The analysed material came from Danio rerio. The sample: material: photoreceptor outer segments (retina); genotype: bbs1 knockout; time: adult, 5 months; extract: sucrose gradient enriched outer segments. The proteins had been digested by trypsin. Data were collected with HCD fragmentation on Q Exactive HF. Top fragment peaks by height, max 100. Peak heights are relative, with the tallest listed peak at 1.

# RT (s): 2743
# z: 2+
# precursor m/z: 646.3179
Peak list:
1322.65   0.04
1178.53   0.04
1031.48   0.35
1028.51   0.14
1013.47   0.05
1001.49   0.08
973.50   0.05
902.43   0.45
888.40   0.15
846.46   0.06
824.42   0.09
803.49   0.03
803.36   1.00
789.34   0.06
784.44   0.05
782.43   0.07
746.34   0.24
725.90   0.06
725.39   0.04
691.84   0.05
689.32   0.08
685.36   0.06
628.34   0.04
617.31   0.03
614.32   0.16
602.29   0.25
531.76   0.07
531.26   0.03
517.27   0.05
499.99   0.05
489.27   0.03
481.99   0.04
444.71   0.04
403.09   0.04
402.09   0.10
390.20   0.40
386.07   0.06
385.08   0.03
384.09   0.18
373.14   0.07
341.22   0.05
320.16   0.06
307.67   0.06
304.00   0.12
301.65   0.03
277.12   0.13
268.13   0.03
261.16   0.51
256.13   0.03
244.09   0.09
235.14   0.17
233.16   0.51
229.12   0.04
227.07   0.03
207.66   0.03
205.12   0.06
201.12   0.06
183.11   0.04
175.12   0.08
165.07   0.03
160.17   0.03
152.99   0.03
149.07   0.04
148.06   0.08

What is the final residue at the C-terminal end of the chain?
Arginine (R)

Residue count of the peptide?
It contains 12 residues.

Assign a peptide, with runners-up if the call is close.
LFEVGGSPDNTR (0.99)

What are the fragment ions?
175.12 y1, 201.12 int. EV-CO, 229.12 int. EV, 233.16 a2, 261.16 b2, 277.12 int. FE, 390.20 b3, 489.27 b4, 602.29 y5, 689.32 y6, 746.34 y7, 803.36 y8, 902.43 b9, 1013.47 y10-H2O, 1031.48 y10, 1178.53 y11
Further peaks fit a co-eluting peptide: DQELSPREPVVAPSTPGR/3 at m/z 645.67, with 244.09 b2, 373.14 b3, 517.27 y5, 614.32 y6, 685.36 y7, 784.44 y8